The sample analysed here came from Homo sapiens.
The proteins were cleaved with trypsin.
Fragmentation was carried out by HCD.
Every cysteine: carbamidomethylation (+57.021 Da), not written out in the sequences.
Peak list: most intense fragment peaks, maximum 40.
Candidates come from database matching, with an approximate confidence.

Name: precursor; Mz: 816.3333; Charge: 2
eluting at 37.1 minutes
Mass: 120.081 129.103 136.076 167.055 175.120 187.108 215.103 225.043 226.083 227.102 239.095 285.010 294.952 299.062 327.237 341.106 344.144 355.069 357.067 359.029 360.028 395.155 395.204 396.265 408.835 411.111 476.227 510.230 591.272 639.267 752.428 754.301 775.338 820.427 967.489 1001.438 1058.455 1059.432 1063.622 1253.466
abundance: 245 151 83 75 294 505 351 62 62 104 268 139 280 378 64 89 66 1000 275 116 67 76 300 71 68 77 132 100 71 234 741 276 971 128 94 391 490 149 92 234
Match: DVENDGPEPSDWDR as its M+1 isotope
Confidence: medium
Alternatives: DVEN[Deamidated]DGPEPSDWDR [very low]
Protein match: Serine/threonine-protein phosphatase 2A regulatory subunit B'' subunit alpha (PPP2R3A, Q06190)
Taxon: Homo sapiens
Neutral mass: 1630.652 Da (M+1 peak)
Assigned peaks, taking the likeliest candidate:
775.338 → y6
187.108 → a2
1058.455 → y9
1001.438 → y8
215.103 → b2
175.120 → y1
476.227 → y3
344.144 → b3